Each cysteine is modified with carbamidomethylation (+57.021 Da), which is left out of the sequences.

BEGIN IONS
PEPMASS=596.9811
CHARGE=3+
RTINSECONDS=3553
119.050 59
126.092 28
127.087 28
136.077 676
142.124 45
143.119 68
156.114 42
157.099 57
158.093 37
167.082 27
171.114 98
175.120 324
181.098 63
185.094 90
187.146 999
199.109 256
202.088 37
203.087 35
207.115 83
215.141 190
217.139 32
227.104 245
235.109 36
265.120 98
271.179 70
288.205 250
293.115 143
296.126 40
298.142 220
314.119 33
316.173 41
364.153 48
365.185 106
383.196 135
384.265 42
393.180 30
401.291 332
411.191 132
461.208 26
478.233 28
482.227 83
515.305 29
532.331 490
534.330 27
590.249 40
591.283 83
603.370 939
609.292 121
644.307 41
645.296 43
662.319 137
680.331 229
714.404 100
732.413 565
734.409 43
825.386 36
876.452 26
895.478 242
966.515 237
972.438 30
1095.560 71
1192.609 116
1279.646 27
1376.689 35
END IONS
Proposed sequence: TLPTPSPEAYQ[Deamidated]AMLLR
Confidence in the match: 0.99
Modifications: deamidation on Q11
Chemical formula: C80H129N19O25S
Monoisotopic mass: 1787.9128 Da
Matched intensity: 86%
Order not fixed by the main ion series: T1-L2, P3-T4
Explained peaks:
175.12,y1
288.21,y2
401.29,y3
532.33,y4
603.37,y5
732.41,y6
895.48,y7
966.52,y8
1095.56,y9
1192.61,y10
1279.65,y11
1376.69,y12
215.14,b2
158.09,y1-NH3
271.18,y2-NH3
384.27,y3-NH3
515.31,y4-NH3
876.45,b9-H2O
187.15,a2
157.10,internal PS-CO
167.08,internal PS-H2O
171.11,internal PT-CO
181.10,internal PT-H2O
185.09,internal PS
199.11,internal PT
203.09,internal AM
207.12,internal AY-CO
227.10,internal PE
235.11,internal AY
265.12,internal YQ[Deamidated]-CO
293.12,internal YQ[Deamidated]
298.14,internal PEA
316.17,internal AML
364.15,internal EAY
383.20,internal PTPS
411.19,internal PSPE
461.21,internal PEAY
482.23,internal PSPEA
590.25,internal PEAYQ[Deamidated]
609.29,internal PTPSPE
645.30,internal PSPEAY
136.08,Imm-Y

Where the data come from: Species of origin: Homo sapiens. For digestion, trypsin was used. For these spectra the fragmentation method was HCD.